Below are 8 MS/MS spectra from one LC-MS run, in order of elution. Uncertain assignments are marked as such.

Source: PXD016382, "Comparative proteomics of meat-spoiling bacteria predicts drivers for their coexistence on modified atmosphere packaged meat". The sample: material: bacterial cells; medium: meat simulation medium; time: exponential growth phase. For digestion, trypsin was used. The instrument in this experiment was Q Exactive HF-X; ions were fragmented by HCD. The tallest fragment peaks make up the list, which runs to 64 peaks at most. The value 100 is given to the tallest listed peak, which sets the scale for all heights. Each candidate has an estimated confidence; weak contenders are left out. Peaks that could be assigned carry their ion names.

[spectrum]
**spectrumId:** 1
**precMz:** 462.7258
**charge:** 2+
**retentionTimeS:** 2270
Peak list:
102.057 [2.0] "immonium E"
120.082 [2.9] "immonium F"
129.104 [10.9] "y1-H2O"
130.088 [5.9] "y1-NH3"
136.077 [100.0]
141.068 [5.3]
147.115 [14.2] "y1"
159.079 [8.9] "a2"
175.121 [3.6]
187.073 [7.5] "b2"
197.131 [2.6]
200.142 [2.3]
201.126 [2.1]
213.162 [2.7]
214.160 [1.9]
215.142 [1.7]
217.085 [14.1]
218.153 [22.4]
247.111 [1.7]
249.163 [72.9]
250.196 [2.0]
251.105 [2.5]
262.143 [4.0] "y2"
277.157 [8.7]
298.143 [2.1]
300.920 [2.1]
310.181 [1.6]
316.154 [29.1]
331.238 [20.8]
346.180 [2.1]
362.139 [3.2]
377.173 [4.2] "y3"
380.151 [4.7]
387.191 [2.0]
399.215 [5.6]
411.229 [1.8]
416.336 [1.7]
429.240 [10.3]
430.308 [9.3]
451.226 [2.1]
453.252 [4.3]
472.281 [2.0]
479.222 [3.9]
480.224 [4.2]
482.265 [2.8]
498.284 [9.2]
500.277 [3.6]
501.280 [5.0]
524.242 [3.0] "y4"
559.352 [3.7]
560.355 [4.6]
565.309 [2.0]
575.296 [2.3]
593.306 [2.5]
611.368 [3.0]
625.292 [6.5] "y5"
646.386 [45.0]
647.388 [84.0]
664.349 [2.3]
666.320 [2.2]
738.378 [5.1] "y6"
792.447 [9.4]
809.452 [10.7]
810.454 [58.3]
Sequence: GELTFN(+0.98)DK, 0.90

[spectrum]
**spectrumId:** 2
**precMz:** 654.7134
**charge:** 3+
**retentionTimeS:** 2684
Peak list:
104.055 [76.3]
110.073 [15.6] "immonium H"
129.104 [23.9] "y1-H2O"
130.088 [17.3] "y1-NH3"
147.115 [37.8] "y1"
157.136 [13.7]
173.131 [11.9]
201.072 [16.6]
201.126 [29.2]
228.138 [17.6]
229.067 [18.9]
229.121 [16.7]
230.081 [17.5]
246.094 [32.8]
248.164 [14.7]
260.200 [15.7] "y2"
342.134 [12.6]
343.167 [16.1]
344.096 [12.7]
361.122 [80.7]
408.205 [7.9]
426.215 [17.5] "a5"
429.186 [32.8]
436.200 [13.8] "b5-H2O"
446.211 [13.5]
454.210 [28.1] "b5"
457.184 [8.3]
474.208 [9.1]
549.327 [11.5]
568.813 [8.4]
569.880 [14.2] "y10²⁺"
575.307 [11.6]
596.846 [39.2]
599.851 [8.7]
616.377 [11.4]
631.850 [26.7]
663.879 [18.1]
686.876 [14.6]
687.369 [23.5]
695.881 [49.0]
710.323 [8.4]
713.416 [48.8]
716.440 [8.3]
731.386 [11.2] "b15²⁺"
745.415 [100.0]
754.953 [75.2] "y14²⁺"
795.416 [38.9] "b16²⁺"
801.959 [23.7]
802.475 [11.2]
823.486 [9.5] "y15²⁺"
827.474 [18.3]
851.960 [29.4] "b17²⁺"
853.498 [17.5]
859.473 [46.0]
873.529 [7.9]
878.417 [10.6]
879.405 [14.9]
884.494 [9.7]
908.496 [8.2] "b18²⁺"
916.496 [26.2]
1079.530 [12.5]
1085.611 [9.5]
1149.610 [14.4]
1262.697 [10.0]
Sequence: SGATHPTGDTVRPALQIIK, 0.90

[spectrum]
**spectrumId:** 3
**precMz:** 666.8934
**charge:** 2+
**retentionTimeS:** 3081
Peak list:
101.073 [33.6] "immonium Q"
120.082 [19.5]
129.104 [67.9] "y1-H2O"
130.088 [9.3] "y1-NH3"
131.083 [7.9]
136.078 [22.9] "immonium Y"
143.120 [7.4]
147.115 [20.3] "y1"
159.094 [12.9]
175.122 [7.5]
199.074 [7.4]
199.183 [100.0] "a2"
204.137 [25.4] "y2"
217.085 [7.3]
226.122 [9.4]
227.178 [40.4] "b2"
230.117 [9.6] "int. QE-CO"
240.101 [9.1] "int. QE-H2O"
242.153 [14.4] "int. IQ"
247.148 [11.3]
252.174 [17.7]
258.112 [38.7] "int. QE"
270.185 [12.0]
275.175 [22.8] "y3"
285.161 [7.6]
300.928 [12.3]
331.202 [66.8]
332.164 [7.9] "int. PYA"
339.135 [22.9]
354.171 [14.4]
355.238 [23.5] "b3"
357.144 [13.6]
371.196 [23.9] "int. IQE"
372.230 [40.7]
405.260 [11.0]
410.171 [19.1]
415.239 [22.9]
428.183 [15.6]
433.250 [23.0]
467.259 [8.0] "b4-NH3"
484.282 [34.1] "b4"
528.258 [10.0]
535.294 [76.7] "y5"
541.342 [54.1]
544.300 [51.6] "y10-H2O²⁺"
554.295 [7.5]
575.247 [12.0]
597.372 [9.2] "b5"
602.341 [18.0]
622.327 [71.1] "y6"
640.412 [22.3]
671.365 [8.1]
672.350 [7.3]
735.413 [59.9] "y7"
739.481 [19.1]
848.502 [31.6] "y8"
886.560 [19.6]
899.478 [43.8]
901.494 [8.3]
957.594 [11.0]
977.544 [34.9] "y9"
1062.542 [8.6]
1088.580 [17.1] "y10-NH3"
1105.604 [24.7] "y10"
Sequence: LIQEILSPYAGK as its M+1 isotope, 0.99

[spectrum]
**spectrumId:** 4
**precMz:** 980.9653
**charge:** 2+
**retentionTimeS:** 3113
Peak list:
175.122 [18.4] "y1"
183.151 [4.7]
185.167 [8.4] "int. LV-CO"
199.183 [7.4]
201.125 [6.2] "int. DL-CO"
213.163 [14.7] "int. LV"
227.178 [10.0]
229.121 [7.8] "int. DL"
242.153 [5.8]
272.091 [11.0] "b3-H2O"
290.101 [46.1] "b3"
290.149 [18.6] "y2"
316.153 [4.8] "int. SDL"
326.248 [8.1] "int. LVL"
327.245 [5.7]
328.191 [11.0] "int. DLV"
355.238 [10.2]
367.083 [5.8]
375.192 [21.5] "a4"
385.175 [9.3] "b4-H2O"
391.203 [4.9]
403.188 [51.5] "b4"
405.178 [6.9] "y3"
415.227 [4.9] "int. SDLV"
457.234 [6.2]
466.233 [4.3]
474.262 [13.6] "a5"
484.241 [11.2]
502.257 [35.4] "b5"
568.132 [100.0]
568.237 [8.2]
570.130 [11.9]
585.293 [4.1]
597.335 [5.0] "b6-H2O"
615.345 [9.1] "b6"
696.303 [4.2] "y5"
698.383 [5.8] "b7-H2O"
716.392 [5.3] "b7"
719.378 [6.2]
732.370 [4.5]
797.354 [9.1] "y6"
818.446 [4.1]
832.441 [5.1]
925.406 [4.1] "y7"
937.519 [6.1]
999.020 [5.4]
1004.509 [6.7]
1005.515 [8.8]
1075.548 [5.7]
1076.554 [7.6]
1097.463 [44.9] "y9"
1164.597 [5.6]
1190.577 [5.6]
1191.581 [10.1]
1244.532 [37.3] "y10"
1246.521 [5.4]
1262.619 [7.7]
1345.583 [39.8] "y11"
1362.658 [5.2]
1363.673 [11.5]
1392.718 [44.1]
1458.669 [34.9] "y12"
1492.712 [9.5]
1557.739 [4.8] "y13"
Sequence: SSDLVLTFN(+0.98)GQTQYDDR as its M+1 isotope, 0.90

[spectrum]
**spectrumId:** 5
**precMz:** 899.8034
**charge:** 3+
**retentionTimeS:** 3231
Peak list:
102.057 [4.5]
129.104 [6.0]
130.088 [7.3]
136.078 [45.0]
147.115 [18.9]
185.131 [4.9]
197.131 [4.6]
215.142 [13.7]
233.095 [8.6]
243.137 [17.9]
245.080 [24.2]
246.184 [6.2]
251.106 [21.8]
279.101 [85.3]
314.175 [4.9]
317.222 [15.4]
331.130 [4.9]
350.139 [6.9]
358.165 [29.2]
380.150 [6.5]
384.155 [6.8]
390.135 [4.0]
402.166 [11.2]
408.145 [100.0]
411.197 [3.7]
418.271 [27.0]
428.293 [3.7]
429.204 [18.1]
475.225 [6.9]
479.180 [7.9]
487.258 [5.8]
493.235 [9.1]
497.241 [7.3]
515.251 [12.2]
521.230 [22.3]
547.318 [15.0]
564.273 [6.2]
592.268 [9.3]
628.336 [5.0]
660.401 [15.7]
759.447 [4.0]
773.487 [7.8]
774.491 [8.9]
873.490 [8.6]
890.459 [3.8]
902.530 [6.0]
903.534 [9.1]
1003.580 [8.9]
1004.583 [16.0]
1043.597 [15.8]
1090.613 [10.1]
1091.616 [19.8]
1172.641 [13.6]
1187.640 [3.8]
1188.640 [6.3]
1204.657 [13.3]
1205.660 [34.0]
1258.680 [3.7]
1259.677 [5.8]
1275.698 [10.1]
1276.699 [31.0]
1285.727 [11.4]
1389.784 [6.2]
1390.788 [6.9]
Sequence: unidentified

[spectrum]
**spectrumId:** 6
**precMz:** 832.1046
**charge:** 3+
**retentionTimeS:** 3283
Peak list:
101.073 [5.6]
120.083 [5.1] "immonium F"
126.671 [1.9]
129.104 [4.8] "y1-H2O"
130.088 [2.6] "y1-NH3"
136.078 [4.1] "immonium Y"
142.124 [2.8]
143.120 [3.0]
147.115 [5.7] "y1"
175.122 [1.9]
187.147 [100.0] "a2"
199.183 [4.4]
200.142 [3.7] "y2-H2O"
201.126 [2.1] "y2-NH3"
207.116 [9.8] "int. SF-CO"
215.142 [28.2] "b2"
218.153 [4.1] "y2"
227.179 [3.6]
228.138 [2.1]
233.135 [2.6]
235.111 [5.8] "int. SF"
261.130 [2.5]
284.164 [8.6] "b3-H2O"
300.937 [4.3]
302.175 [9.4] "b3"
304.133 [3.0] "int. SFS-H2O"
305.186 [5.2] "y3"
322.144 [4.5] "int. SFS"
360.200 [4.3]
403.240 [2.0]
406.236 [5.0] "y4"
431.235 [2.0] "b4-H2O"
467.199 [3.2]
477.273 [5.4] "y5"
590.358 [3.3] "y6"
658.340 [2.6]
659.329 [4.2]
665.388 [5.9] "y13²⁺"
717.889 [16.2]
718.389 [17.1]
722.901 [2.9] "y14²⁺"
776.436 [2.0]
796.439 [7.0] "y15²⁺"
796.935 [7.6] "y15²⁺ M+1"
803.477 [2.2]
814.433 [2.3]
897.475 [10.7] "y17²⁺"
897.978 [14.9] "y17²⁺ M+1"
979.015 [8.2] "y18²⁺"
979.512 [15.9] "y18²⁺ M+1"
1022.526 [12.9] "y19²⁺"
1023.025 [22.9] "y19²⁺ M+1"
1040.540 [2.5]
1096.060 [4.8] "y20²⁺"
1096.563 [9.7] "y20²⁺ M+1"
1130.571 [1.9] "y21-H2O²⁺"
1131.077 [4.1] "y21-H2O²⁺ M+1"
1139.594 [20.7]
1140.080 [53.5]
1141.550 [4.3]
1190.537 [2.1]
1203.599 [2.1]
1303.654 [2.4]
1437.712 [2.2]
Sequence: TISFSYMAFDSSNRPVVIATSAK as its M+2 isotope, 0.99

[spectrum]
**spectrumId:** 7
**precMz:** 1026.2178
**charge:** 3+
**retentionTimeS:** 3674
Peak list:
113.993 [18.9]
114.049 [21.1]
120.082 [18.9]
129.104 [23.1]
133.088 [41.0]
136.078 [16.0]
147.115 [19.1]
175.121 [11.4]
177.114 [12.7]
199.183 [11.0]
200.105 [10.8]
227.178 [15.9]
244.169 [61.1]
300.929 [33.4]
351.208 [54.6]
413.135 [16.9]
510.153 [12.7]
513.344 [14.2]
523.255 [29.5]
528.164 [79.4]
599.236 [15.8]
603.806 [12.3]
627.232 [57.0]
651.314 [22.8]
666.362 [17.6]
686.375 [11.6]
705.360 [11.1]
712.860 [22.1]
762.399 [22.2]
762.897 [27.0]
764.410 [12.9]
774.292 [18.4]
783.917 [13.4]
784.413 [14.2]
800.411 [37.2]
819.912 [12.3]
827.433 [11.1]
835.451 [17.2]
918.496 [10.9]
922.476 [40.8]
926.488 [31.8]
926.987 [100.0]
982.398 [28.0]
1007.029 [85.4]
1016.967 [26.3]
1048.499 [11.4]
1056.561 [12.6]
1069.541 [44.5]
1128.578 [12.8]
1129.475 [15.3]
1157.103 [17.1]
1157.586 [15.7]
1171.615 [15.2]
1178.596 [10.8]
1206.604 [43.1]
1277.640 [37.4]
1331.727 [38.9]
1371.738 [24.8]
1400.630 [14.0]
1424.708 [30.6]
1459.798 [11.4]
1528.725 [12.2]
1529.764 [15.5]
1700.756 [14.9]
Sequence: not identified

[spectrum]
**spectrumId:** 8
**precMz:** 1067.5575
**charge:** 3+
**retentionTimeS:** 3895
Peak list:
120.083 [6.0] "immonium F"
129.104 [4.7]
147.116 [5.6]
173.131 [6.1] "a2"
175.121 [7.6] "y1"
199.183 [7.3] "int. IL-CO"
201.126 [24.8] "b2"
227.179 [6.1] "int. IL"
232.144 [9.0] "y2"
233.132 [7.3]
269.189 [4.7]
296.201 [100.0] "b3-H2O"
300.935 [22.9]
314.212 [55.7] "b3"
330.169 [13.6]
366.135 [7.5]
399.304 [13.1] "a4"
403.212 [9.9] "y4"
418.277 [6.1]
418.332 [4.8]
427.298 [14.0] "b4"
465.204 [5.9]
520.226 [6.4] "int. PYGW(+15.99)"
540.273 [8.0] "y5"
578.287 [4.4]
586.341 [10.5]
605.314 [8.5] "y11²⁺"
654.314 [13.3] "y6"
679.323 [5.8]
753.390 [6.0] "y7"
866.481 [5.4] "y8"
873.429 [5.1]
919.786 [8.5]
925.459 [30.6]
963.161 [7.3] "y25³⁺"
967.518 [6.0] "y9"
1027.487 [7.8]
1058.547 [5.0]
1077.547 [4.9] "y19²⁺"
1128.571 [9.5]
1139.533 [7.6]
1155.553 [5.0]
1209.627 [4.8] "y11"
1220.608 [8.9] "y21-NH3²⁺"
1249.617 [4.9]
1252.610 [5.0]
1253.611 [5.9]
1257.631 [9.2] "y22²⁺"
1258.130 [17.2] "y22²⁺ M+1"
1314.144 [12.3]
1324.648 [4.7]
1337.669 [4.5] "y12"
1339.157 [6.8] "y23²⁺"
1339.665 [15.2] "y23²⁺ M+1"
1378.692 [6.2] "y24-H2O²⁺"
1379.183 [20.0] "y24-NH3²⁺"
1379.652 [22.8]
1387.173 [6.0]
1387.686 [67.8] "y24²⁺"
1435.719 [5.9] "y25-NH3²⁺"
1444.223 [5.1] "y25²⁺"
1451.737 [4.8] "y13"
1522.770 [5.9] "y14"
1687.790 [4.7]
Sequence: LSILPYGW(+15.99)TFEELLANQNQTLVNHGNGR, 0.70; other, 0.30